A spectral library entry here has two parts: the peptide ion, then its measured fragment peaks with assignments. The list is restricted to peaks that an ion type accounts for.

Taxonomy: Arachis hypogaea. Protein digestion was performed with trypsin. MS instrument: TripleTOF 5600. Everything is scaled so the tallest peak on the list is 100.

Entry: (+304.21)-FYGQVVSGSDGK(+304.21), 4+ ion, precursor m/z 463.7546
136.074		100 imm. Y
424.280		19 a(1)
452.285		58 b(1)
508.340		22 y(2)
587.343		24 a(2)
605.360		8 y(3)-H2O
623.369		8 y(3)
672.362		7 b(3)
772.431		19 a(4)
800.417		13 b(4)
836.440		11 y(6)-H2O
899.491		9 b(5)
How sure: 99%

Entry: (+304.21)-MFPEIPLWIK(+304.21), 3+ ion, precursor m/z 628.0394
159.091		56 imm. W
408.262		16 a(1)
436.247		100 b(1)
451.319		100 y(1)
564.408		18 y(2)
583.320		50 b(2)
750.494		23 y(3)
809.407		67 b(4)
922.503		15 b(5)
1132.635		13 b(7)
How sure: 99%

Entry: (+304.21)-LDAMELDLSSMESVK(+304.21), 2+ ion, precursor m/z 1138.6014
418.292		28 b(1)
451.321		7 y(1)
533.321		6 b(2)
604.351		11 b(3)
637.417		10 y(3)
735.404		7 b(4)
766.460		7 y(4)
864.430		6 b(5)
977.518		7 b(6)
1092.548		29 b(7)
1184.669		7 y(8)
1205.659		14 b(8)
1361.714		5 b(10)-H2O
1412.774		7 y(10)
2276.195		100 prec
How sure: 99%

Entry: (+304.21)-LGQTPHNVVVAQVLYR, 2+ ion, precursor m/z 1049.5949
175.117		51 y(1)
305.214		66 tag ion
418.289		100 b(1)
475.318		61 b(2)
603.386		40 b(3)
686.406		56 b(4)-H2O
704.427		74 b(4)
749.427		46 y(6)
848.499		81 y(7)
1040.612		31 prec-H2O²⁺
1041.106		55 prec-NH3²⁺
1046.625		35 y(9)
1394.801		94 y(12)
1495.813		31 y(13)
How sure: 90%